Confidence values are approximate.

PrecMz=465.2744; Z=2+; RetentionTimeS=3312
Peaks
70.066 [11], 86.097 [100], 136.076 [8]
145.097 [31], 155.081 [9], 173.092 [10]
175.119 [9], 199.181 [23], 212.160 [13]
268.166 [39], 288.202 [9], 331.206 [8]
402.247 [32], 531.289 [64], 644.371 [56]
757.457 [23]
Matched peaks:
immonium L/I: 86.097
a2: 145.097
b2-H2O: 155.081
b2: 173.092
y1: 175.119
b3-H2O: 268.166
y3: 331.206
y4: 402.247
y5: 531.289
y6: 644.371
y7: 757.457
Possible identities:
#1 ATLLEAGVR	0.99
Elemental formula: C40H72N12O13 | Calculated mass: 928.5342 Da | Error: +0.1 ppm | Matched intensity: 86% | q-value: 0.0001

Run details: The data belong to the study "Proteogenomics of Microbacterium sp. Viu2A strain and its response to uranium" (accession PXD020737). The sample was prepared from Microbacterium sp. The digestion used trypsin. Note that the instrument was Q Exactive HF.